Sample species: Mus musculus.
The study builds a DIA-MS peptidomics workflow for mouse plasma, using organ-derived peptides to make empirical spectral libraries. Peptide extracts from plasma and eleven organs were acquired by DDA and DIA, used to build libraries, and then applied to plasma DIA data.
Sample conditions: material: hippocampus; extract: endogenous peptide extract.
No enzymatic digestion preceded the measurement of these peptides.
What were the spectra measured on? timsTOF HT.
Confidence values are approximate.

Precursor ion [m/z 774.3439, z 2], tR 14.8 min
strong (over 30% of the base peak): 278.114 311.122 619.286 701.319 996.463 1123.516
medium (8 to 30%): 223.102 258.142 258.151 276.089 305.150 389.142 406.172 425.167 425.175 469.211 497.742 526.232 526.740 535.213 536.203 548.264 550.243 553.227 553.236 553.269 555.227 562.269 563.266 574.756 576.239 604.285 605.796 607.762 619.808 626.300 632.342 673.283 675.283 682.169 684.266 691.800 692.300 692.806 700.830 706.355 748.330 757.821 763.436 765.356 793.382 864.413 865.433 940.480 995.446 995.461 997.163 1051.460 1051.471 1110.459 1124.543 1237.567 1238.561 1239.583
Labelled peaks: 311.122 is y2, 425.167 is y3, 553.227 is y4, 684.266 is y5, 258.142 is b3, 550.243 is b5, 706.355 is b6, 793.382 is b7, 864.413 is b8, 995.461 is b9, 1123.516 is b10, 562.269 is b10^2, 1237.567 is b11, 619.286 is b11^2, 700.830 is b12^2, 535.213 is y4-H2O, 536.203 is y4-NH3, 1110.459 is y9-NH3, 555.227 is y9-H2O^2, 691.800 is b12-H2O^2, 692.300 is b12-NH3^2, 278.114 is internal NY, 406.172 is internal QNY, 692.806 is b12-NH3^2 M+1, 1238.561 is b11 M+1
Peptide candidates:
  SVAYERSAMQNYE - 99%
Mods: none; Chemical formula: C65H98N18O24S; Bonds covered: 9 of 12; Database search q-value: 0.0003; Taxon: Mus musculus; Precursor neutral mass: 1546.673 Da; Residues the ladder does not order: S1-A3, Y4-E5